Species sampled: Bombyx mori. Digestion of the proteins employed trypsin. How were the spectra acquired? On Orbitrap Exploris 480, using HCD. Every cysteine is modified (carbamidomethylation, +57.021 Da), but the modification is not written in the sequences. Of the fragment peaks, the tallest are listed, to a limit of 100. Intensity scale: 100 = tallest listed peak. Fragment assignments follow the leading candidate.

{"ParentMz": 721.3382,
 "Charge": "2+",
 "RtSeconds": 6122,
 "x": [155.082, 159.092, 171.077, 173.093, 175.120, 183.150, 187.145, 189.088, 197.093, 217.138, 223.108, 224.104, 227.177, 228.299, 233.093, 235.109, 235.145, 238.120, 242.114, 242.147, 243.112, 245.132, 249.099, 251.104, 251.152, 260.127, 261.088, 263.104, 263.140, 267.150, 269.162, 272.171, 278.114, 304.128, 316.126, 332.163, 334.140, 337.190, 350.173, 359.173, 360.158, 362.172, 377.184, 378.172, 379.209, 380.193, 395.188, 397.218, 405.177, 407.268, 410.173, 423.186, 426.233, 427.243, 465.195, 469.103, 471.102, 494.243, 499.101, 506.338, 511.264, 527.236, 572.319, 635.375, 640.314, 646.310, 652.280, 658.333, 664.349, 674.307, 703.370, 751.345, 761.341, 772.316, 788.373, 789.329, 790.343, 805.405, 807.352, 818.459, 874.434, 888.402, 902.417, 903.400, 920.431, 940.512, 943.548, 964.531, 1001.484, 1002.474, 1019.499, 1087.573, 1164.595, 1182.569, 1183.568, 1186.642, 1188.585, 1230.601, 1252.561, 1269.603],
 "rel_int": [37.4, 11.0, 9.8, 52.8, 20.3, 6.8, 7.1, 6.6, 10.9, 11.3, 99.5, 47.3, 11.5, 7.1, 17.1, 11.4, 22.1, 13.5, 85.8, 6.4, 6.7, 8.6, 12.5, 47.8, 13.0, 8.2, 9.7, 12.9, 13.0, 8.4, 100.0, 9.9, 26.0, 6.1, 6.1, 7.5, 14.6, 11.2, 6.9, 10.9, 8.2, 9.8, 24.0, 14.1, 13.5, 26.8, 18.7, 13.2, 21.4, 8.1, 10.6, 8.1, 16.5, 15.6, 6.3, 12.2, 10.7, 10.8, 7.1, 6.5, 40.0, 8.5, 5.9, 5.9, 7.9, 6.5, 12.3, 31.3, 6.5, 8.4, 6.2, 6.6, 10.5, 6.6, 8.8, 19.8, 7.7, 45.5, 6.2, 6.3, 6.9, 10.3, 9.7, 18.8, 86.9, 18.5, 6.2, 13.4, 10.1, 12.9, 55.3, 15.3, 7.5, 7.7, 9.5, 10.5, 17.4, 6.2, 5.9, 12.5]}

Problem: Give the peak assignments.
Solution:
- 269.162: y2 +HL
- 397.218: y3 +Q
- 511.264: y4 +N
- 658.333: y5 +F
- 805.405: y6 +F
- 920.431: y7 +D
- 1019.499: y8 +V
- 1182.569: y9 +Y
- 1269.603: y10 +S
- 173.093: b2 +AT
- 260.127: b3 +S
- 423.186: b4 +Y
- 251.152: y2-H2O
- 379.209: y3-H2O
- 380.193: y3-NH3
- 494.243: y4-NH3
- 788.373: y6-NH3
- 902.417: y7-H2O
- 903.400: y7-NH3
- 1001.484: y8-H2O
- 1002.474: y8-NH3
- 1252.561: y10-NH3
- 155.082: b2-H2O
- 242.114: b3-H2O
- 405.177: b4-H2O
- 171.077: int. TS-H2O
- 189.088: int. TS
- 223.108: int. SY-CO
- 233.093: int. SY-H2O
- 235.109: int. DF-CO
- 235.145: int. YV-CO
- 243.112: int. NQ
- 251.104: int. SY
- 263.104: int. DF
- 263.140: int. YV
- 332.163: int. SYV-H2O
- 350.173: int. SYV
- 362.172: int. VDF
- 410.173: int. DFF
- 527.236: int. FNQH
- 1183.568: y9 isotope

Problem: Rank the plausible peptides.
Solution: ATSYVDFFNQHL
Estimated confidence: 0.99

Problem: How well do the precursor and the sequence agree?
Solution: The deviation from the calculated m/z of 721.3410 is -3.8 ppm.

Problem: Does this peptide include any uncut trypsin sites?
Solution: The peptide contains none.

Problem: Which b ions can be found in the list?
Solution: b2, b3 and b4.

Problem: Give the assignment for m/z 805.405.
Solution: m/z 805.405 = y6; the last 6 residues (FFNQHL), charge 1+.